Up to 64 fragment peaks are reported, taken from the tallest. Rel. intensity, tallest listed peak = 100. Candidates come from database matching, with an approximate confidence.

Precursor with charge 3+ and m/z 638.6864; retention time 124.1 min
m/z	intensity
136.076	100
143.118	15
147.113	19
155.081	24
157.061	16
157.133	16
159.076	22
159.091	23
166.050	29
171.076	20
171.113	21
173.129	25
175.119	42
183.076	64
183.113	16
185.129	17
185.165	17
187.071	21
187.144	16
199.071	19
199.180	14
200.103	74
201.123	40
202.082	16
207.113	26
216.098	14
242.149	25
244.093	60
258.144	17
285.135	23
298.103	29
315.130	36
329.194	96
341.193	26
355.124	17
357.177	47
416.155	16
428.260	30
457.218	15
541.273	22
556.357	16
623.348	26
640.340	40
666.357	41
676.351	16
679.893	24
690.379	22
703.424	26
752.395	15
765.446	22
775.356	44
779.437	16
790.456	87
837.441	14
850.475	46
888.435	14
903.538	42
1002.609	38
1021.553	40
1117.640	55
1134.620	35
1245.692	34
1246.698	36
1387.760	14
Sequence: AQDAGLLQDVISFKVPGR - 0.99
Explained intensity: 46%; Cleavages seen: 13 of 17; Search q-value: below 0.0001; From protein: Trifunctional enzyme subunit beta, mitochondrial (hadhb, A0A8C4DLP6); Taxon: Dicentrarchus labrax; Measured neutral mass: 1913.037 Da; Order not shown by the fragments: A1-Q2, A4-L6, P16-G17
Assignments: 175.119 [y1]; 183.076 [b2-NH3]; 200.103 [b2]; 242.149 [AGL internal]; 244.093 [DAG internal]; 298.103 [b3-NH3]; 315.130 [b3]; 329.194 [y3]; 357.177 [LQD internal]; 428.260 [y4]; 556.357 [y5]; 623.348 [y11++]; 679.893 [y12++]; 703.424 [y6]; 790.456 [y7]; 903.538 [y8]; 1002.609 [y9]; 1117.640 [y10]; 1245.692 [y11]; 1246.698 [y11 M+1]
Another precursor seems to contribute: HFATFGNLSTSAAILGNPLVAEHGK, 4+, precursor 638.84. Ions: 147.113 [y1]; 285.135 [b2]; 341.193 [y3]; 457.218 [b4]; 541.273 [y5]; 640.340 [y6]; 775.356 [b7]; 850.475 [y8]; 888.435 [b8]; 1134.620 [y11]

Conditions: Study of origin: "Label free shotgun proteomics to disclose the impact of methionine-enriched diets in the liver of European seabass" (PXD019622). This sample is of Dicentrarchus labrax origin. Recorded for this sample: material: liver; time: 85 days of feeding. Digestion protease: trypsin. Instrument for these spectra: Q Exactive.